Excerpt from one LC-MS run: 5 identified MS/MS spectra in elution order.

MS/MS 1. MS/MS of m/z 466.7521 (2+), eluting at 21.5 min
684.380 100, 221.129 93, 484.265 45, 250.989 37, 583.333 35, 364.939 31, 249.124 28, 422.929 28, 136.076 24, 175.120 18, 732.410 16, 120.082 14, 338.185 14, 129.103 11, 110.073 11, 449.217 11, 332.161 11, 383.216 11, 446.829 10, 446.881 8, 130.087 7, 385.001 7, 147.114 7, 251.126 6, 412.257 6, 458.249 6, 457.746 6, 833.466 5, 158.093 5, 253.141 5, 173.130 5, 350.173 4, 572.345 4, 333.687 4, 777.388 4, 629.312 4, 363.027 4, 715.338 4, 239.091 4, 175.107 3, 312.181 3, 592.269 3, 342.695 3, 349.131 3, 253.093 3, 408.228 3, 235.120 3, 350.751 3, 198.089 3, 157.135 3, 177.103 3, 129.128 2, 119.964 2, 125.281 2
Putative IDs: {"TFTVTAHR": 0.99}
Mods: none; Formula: C41H65N13O12; Calculated mass: 931.4876 Da; Source protein: Transmembrane protein 25 (TMEM25, Q86YD3); Residues whose order the peaks leave open: T1-F2
Peak identities:
684.380 100 <y6>, 221.129 93 <a2>, 484.265 45 <y4>, 250.989 37 <unassigned>, 583.333 35 <y5>, 364.939 31 <unassigned>, 249.124 28 <b2>, 422.929 28 <unassigned>, 136.076 24 <unassigned>, 175.120 18 <y1>, 732.410 16 <unassigned>, 120.082 14 <immonium F>, 338.185 14 <unassigned>, 129.103 11 <unassigned>, 110.073 11 <immonium H>, 449.217 11 <unassigned>, 332.161 11 <b3-H2O>, 383.216 11 <y3>, 446.829 10 <unassigned>, 446.881 8 <unassigned>, 130.087 7 <unassigned>, 385.001 7 <unassigned>, 147.114 7 <unassigned>, 251.126 6 <unassigned>, 412.257 6 <unassigned>, 458.249 6 <precursor-H2O^2+ isotope>, 457.746 6 <precursor-H2O^2+>, 833.466 5 <unassigned>, 158.093 5 <y1-NH3>, 253.141 5 <unassigned>, 173.130 5 <unassigned>, 350.173 4 <b3>, 572.345 4 <unassigned>, 333.687 4 <y6-H2O^2+>, 777.388 4 <unassigned>, 629.312 4 <unassigned>, 363.027 4 <unassigned>, 715.338 4 <unassigned>, 239.091 4 <unassigned>, 175.107 3 <unassigned>, 312.181 3 <y2>, 592.269 3 <unassigned>, 342.695 3 <y6^2+>, 349.131 3 <unassigned>, 253.093 3 <unassigned>, 408.228 3 <unassigned>, 235.120 3 <unassigned>, 350.751 3 <unassigned>, 198.089 3 <unassigned>, 157.135 3 <unassigned>, 177.103 3 <unassigned>, 129.128 2 <unassigned>, 119.964 2 <unassigned>, 125.281 2 <unassigned>

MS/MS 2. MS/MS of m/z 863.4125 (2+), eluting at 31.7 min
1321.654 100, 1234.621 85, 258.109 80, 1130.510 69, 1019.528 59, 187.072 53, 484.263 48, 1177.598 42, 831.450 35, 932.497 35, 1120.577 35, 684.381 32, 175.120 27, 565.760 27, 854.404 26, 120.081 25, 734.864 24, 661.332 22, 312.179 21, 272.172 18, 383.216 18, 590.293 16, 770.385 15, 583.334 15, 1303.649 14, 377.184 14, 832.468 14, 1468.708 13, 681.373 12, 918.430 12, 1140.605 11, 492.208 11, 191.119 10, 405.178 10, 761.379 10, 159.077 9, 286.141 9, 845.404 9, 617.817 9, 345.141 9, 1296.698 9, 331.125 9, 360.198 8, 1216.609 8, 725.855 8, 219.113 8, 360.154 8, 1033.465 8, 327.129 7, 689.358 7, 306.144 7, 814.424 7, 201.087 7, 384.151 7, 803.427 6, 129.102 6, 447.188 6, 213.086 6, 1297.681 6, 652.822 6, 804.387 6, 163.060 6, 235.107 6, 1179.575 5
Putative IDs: {"GEAFSGGTSTFTVTAHR": 0.99}
Mods: none; Formula: C74H112N22O26; Calculated mass: 1724.8118 Da; Source protein: Transmembrane protein 25 (TMEM25, Q86YD3); Residues whose order the peaks leave open: G1-E2
Peak identities:
1321.654 100 <y13>, 1234.621 85 <y12>, 258.109 80 <b3>, 1130.510 69 <unassigned>, 1019.528 59 <y9>, 187.072 53 <b2>, 484.263 48 <y4>, 1177.598 42 <y11>, 831.450 35 <y7>, 932.497 35 <y8>, 1120.577 35 <y10>, 684.381 32 <y6>, 175.120 27 <y1>, 565.760 27 <unassigned>, 854.404 26 <precursor-H2O^2+>, 120.081 25 <immonium F>, 734.864 24 <y14^2+>, 661.332 22 <y13^2+>, 312.179 21 <y2>, 272.172 18 <unassigned>, 383.216 18 <y3>, 590.293 16 <unassigned>, 770.385 15 <y15^2+>, 583.334 15 <y5>, 1303.649 14 <y13-H2O>, 377.184 14 <a4>, 832.468 14 <unassigned>, 1468.708 13 <unassigned>, 681.373 12 <unassigned>, 918.430 12 <unassigned>, 1140.605 11 <unassigned>, 492.208 11 <b5>, 191.119 10 <int(AF-CO)>, 405.178 10 <b4>, 761.379 10 <y15-H2O^2+>, 159.077 9 <a2>, 286.141 9 <unassigned>, 845.404 9 <unassigned>, 617.817 9 <y12^2+>, 345.141 9 <unassigned>, 1296.698 9 <unassigned>, 331.125 9 <unassigned>, 360.198 8 <unassigned>, 1216.609 8 <y12-H2O>, 725.855 8 <y14-H2O^2+>, 219.113 8 <int(AF)>, 360.154 8 <unassigned>, 1033.465 8 <unassigned>, 327.129 7 <unassigned>, 689.358 7 <unassigned>, 306.144 7 <int(AFS)>, 814.424 7 <y7-NH3>, 201.087 7 <int(EA)>, 384.151 7 <unassigned>, 803.427 6 <unassigned>, 129.102 6 <unassigned>, 447.188 6 <unassigned>, 213.086 6 <unassigned>, 1297.681 6 <unassigned>, 652.822 6 <y13-NH3^2+>, 804.387 6 <unassigned>, 163.060 6 <unassigned>, 235.107 6 <int(FS)>, 1179.575 5 <unassigned>

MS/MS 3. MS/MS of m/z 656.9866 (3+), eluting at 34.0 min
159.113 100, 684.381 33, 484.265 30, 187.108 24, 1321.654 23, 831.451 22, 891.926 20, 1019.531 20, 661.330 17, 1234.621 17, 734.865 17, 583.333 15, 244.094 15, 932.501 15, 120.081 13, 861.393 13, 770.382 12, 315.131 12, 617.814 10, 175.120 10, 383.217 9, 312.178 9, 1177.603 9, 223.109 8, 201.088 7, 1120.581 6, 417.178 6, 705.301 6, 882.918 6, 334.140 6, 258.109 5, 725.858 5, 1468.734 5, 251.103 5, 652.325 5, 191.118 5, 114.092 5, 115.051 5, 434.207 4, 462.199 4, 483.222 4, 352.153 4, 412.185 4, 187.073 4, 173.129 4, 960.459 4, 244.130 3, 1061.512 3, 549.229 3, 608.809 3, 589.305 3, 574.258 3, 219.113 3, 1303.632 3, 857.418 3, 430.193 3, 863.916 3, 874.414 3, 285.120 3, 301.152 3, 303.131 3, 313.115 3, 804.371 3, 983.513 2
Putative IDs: {"SVGGEAFSGGTSTFTVTAHR": 0.99}
Mods: none; Formula: C84H129N25O30; Calculated mass: 1967.9337 Da; Source protein: Transmembrane protein 25 (TMEM25, Q86YD3); Residues whose order the peaks leave open: S1-V2
Peak identities:
159.113 100 <a2>, 684.381 33 <y6>, 484.265 30 <y4>, 187.108 24 <b2>, 1321.654 23 <y13>, 831.451 22 <y7>, 891.926 20 <y18^2+>, 1019.531 20 <y9>, 661.330 17 <y13^2+>, 1234.621 17 <y12>, 734.865 17 <y14^2+>, 583.333 15 <y5>, 244.094 15 <int(GGE)>, 932.501 15 <y8>, 120.081 13 <immonium F>, 861.393 13 <unassigned>, 770.382 12 <y15^2+>, 315.131 12 <int(GGEA)>, 617.814 10 <y12^2+>, 175.120 10 <y1>, 383.217 9 <y3>, 312.178 9 <y2>, 1177.603 9 <y11>, 223.109 8 <unassigned>, 201.088 7 <int(EA)>, 1120.581 6 <y10>, 417.178 6 <unassigned>, 705.301 6 <unassigned>, 882.918 6 <y18-H2O^2+>, 334.140 6 <unassigned>, 258.109 5 <int(GEA)>, 725.858 5 <y14-H2O^2+>, 1468.734 5 <y14>, 251.103 5 <unassigned>, 652.325 5 <y13-H2O^2+>, 191.118 5 <int(AF-CO)>, 114.092 5 <unassigned>, 115.051 5 <int(GG)>, 434.207 4 <unassigned>, 462.199 4 <unassigned>, 483.222 4 <b6-H2O>, 352.153 4 <unassigned>, 412.185 4 <b5-H2O>, 187.073 4 <int(GE)>, 173.129 4 <unassigned>, 960.459 4 <unassigned>, 244.130 3 <b3>, 1061.512 3 <unassigned>, 549.229 3 <unassigned>, 608.809 3 <y12-H2O^2+>, 589.305 3 <y11^2+>, 574.258 3 <unassigned>, 219.113 3 <int(AF)>, 1303.632 3 <y13-H2O>, 857.418 3 <unassigned>, 430.193 3 <b5>, 863.916 3 <unassigned>, 874.414 3 <unassigned>, 285.120 3 <unassigned>, 301.152 3 <b4>, 303.131 3 <int(SGGT)>, 313.115 3 <unassigned>, 804.371 3 <unassigned>, 983.513 2 <unassigned>

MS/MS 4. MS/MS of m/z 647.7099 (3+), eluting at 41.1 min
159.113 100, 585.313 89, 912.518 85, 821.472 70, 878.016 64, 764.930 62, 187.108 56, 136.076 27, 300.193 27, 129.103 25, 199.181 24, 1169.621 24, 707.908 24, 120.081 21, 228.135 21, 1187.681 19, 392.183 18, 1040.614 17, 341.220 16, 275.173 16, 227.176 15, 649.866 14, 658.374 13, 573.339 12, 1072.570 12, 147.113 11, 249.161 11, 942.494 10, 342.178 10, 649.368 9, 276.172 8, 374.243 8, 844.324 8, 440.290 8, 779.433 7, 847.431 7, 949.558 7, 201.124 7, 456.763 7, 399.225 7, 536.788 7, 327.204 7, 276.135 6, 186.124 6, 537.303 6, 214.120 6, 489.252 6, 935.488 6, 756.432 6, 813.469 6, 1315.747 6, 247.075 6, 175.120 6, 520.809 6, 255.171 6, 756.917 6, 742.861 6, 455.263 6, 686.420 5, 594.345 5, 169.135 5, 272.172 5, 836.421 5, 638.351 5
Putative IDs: {"SVILNVQFKPEIAQVGAK": 0.99}
Mods: none; Formula: C89H149N23O25; Calculated mass: 1940.1095 Da; Source protein: Transmembrane protein 25 (TMEM25, Q86YD3); Residues whose order the peaks leave open: S1-V2, P10-E11, A13-Q14, G16-A17
Peak identities:
159.113 100 <a2>, 585.313 89 <unassigned>, 912.518 85 <y9>, 821.472 70 <y15^2+>, 878.016 64 <y16^2+>, 764.930 62 <y14^2+>, 187.108 56 <b2>, 136.076 27 <unassigned>, 300.193 27 <b3>, 129.103 25 <y1-H2O>, 199.181 24 <int(IL-CO)>, 1169.621 24 <unassigned>, 707.908 24 <y13^2+>, 120.081 21 <immonium F>, 228.135 21 <int(LN)>, 1187.681 19 <y11>, 392.183 18 <unassigned>, 1040.614 17 <y10>, 341.220 16 <int(ILN)>, 275.173 16 <y3>, 227.176 15 <int(IL)>, 649.866 14 <y12-NH3^2+>, 658.374 13 <y12^2+>, 573.339 12 <y6>, 1072.570 12 <unassigned>, 147.113 11 <y1>, 249.161 11 <unassigned>, 942.494 10 <unassigned>, 342.178 10 <int(NVQ)>, 649.368 9 <y12-H2O^2+>, 276.172 8 <int(FK)>, 374.243 8 <y4>, 844.324 8 <unassigned>, 440.290 8 <int(VILN)>, 779.433 7 <unassigned>, 847.431 7 <unassigned>, 949.558 7 <unassigned>, 201.124 7 <y2-NH3>, 456.763 7 <y9^2+>, 399.225 7 <unassigned>, 536.788 7 <unassigned>, 327.204 7 <int(LNV)>, 276.135 6 <int(QF)>, 186.124 6 <int(NV-CO)>, 537.303 6 <unassigned>, 214.120 6 <int(NV)>, 489.252 6 <unassigned>, 935.488 6 <unassigned>, 756.432 6 <unassigned>, 813.469 6 <unassigned>, 1315.747 6 <y12>, 247.075 6 <unassigned>, 175.120 6 <unassigned>, 520.809 6 <y10^2+>, 255.171 6 <unassigned>, 756.917 6 <unassigned>, 742.861 6 <unassigned>, 455.263 6 <int(LNVQ)>, 686.420 5 <y7>, 594.345 5 <y11^2+>, 169.135 5 <unassigned>, 272.172 5 <unassigned>, 836.421 5 <unassigned>, 638.351 5 <int(PEIAQV)>

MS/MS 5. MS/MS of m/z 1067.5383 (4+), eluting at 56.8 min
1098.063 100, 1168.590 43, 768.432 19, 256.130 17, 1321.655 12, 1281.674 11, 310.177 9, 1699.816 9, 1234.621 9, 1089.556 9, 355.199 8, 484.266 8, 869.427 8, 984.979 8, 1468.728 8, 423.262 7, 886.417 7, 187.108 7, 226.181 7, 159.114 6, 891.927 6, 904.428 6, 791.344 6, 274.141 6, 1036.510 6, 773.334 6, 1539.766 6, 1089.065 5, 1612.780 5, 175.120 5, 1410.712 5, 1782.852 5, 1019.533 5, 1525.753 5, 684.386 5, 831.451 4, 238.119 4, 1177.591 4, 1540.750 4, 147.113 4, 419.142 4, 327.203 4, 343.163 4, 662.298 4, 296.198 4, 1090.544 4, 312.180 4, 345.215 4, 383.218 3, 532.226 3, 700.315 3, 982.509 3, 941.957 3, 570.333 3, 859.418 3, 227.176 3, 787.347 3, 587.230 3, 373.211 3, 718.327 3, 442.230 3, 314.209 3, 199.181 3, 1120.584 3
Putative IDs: {"PRLAWYLDGQLQEASTSRLLSVGGEAFSGGTSTFTVTAHR": 0.90}
Mods: none; Formula: C188H292N54O60; Calculated mass: 4266.1458 Da; Source protein: Transmembrane protein 25 (TMEM25, Q86YD3); Residues whose order the peaks leave open: P1-R18, S21-V22, G23-E25, S32-T33, T35-V36
Peak identities:
1098.063 100 <y22^2+>, 1168.590 43 <unassigned>, 768.432 19 <unassigned>, 256.130 17 <unassigned>, 1321.655 12 <y13>, 1281.674 11 <unassigned>, 310.177 9 <unassigned>, 1699.816 9 <unassigned>, 1234.621 9 <y12>, 1089.556 9 <y22-NH3^2+>, 355.199 8 <unassigned>, 484.266 8 <y4>, 869.427 8 <unassigned>, 984.979 8 <y20^2+>, 1468.728 8 <y14>, 423.262 7 <unassigned>, 886.417 7 <unassigned>, 187.108 7 <int(SV)>, 226.181 7 <unassigned>, 159.114 6 <int(SV-CO)>, 891.927 6 <y18^2+>, 904.428 6 <unassigned>, 791.344 6 <unassigned>, 274.141 6 <unassigned>, 1036.510 6 <unassigned>, 773.334 6 <unassigned>, 1539.766 6 <y15>, 1089.065 5 <y22-H2O^2+>, 1612.780 5 <unassigned>, 175.120 5 <y1>, 1410.712 5 <unassigned>, 1782.852 5 <y18>, 1019.533 5 <y9>, 1525.753 5 <unassigned>, 684.386 5 <y6>, 831.451 4 <y7>, 238.119 4 <unassigned>, 1177.591 4 <y11>, 1540.750 4 <unassigned>, 147.113 4 <unassigned>, 419.142 4 <unassigned>, 327.203 4 <unassigned>, 343.163 4 <int(VGGE)>, 662.298 4 <unassigned>, 296.198 4 <int(LLS-H2O)>, 1090.544 4 <unassigned>, 312.180 4 <y2>, 345.215 4 <unassigned>, 383.218 3 <y3>, 532.226 3 <unassigned>, 700.315 3 <unassigned>, 982.509 3 <unassigned>, 941.957 3 <unassigned>, 570.333 3 <unassigned>, 859.418 3 <unassigned>, 227.176 3 <int(LL)>, 787.347 3 <unassigned>, 587.230 3 <unassigned>, 373.211 3 <int(TVTA)>, 718.327 3 <unassigned>, 442.230 3 <int(LQEA)>, 314.209 3 <int(LLS)>, 199.181 3 <int(LL-CO)>, 1120.584 3 <y10>

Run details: The sample analysed here came from Homo sapiens. Peptide fragmentation: HCD.